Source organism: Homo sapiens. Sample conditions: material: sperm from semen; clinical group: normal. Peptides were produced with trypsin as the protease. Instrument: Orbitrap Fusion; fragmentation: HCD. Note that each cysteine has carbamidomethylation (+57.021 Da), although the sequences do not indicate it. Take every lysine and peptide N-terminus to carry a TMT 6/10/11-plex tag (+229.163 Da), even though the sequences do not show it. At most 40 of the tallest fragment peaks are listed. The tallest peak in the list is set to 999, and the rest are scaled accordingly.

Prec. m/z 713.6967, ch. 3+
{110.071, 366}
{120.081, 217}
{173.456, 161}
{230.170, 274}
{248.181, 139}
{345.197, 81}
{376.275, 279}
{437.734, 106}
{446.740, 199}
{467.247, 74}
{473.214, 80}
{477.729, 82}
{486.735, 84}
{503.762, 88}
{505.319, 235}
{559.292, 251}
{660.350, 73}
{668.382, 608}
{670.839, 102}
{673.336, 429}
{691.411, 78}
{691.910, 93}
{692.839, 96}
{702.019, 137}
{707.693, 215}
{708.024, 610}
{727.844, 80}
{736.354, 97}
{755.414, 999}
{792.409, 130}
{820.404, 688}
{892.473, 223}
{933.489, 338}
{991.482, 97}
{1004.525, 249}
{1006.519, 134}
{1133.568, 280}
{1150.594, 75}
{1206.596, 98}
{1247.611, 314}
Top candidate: DVDNFLAENHSYEK (secure, 99%)
Formula: C89[13C]8H145N21[15N]2O31
Calculated monoisotopic mass: 2138.0686 Da
Bond coverage: 12 of 13
Protein match: Dynein axonemal heavy chain 7 (DNAH7, Q8WXX0)
Position in protein: 508-521
Taxon: Homo sapiens
Measured neutral mass: 2138.068 Da
Fragment assignments:
{110.071, 366} imm(H)
{120.081, 217} imm(F)
{173.456, 161} ?
{230.170, 274} cleaved tag
{248.181, 139} ?
{345.197, 81} b1
{376.275, 279} y1
{437.734, 106} y5-H2O++
{446.740, 199} y5++
{467.247, 74} ?
{473.214, 80} ?
{477.729, 82} ?
{486.735, 84} ?
{503.762, 88} y6++
{505.319, 235} y2
{559.292, 251} b3
{660.350, 73} y9++
{668.382, 608} y3
{670.839, 102} ?
{673.336, 429} b4
{691.411, 78} ?
{691.910, 93} ?
{692.839, 96} b10++
{702.019, 137} ?
{707.693, 215} prec-H2O+++
{708.024, 610} prec-NH3+++
{727.844, 80} b11-NH3++
{736.354, 97} b11++
{755.414, 999} y4
{792.409, 130} a5
{820.404, 688} b5
{892.473, 223} y5
{933.489, 338} b6
{991.482, 97} ?
{1004.525, 249} b7
{1006.519, 134} y6
{1133.568, 280} b8
{1150.594, 75} ?
{1206.596, 98} y8
{1247.611, 314} b9